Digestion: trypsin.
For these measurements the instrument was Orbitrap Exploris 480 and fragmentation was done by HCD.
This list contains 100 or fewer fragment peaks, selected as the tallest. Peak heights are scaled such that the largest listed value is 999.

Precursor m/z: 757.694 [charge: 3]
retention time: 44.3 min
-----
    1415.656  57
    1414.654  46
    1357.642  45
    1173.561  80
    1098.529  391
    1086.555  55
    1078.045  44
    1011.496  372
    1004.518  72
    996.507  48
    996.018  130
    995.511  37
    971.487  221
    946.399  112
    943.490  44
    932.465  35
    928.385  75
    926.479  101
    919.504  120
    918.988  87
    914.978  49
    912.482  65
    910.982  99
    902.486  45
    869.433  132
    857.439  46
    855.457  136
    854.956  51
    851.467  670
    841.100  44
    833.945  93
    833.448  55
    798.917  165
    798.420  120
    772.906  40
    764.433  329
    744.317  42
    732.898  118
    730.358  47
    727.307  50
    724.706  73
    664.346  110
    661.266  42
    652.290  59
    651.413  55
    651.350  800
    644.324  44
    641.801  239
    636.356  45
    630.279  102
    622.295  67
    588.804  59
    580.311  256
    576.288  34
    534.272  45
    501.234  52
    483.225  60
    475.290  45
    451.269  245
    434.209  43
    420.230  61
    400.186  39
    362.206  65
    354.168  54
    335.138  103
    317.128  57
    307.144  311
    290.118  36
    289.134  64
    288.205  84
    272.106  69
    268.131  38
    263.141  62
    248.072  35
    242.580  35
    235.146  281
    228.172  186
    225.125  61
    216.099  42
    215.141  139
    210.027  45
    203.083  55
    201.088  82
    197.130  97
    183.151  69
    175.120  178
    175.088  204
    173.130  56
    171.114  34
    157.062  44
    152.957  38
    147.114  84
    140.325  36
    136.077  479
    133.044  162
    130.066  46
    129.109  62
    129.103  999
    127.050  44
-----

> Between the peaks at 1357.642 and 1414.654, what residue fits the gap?
Peak-to-peak difference 57.012; matches glycine (G), residue mass 57.021.

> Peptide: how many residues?
Number of residues: 20.

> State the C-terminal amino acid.
It is arginine (R).

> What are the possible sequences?
KVPTSNTEGGW[+15.9949]SC[+57.0215]SLAEYIR [strong]

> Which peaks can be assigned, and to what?
y1 175.120; y2 288.205; y3 451.269; y4 580.311; y5 651.350; y6 764.433; y7 851.467; y8 1011.496; y9 1098.529; y11 1357.642; y12 1414.654; b2 228.172; b8 857.439; b10 971.487; b11 1173.561; y7-H2O 833.448; y10-H2O^2 641.801; a10 943.490; int. VP 197.130; int. AE 201.088; int. NT 216.099; int. SC[+57.0215] 248.072; int. GGW[+15.9949] 317.128; int. PTSN 400.186; int. PTSNT 501.234; int. PTSNTE 630.279; immonium C(cam) 133.044; immonium Y 136.077; y12 iso1 1415.656

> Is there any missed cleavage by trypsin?
1, after K1.

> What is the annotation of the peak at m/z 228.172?
mz=228.172; ion=b2; description=the first 2 residues (KV), charge 1+